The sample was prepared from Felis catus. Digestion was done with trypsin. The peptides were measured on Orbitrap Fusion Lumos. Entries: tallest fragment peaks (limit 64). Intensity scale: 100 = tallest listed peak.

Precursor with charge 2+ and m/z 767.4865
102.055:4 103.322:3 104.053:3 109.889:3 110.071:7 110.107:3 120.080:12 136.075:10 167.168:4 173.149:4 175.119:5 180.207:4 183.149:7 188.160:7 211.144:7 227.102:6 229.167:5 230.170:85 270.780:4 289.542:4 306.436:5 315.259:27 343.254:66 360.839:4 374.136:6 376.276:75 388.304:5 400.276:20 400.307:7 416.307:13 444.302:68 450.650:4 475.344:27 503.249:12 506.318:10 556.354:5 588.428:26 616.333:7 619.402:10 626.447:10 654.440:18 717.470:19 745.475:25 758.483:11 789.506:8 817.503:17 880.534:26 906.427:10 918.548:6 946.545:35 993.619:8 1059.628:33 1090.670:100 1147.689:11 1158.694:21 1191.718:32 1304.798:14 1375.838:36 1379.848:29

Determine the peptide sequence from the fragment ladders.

In neutral form, the 2+ precursor at m/z 767.4865 has a mass of 1532.958 Da.

Beginning at water plus a proton (19.018), read the y ions from the C-terminus:
y1 376.276: +357.258 = K(+229.16)
y2 475.344: +99.068 = V
y3 588.428: +113.084 = L/I
y4 717.470: +129.042 = E
y5 880.534: +163.064 = Y
y6 993.619: +113.085 = L/I
y7 1090.670: +97.051 = P
y8 1191.718: +101.048 = T
What is left from the last y ion to MH+: 342.25 = L/I with the terminal +229.16

Beginning at a proton (1.007), read the b ions from the N-terminus:
b1 343.254: +342.247 = L/I with the terminal +229.16
b2 444.302: +101.048 = T
b4 654.440: +210.138 = a gap that fits L/I + P (order open)
b5 817.503: +163.063 = Y
b6 946.545: +129.042 = E
b7 1059.628: +113.083 = L/I
b8 1158.694: +99.066 = V
From the final b ion to the full peptide (MH+, water subtracted): 357.26 = K(+229.16)

Match = [+229.1629]-LTPLYELVK[+229.1629], mass (calc.) = 1532.958 Da. Telling L from I takes more than these masses.

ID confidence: 0.99
Peak assignments:
376.28,y_1
475.34,y_2
588.43,y_3
717.47,y_4
880.53,y_5
993.62,y_6
1090.67,y_7
1191.72,y_8
343.25,b_1
444.30,b_2
654.44,b_4
817.50,b_5
946.55,b_6
1059.63,b_7
1158.69,b_8
315.26,a_1
416.31,a_2
626.45,a_4
789.51,a_5
918.55,a_6
758.48,precursor-H2O 2+
183.15,int. PL-CO
211.14,int. PL
503.25,int. PLYE
616.33,int. PLYEL
102.06,Imm-E
136.08,Imm-Y
230.17,cleaved tag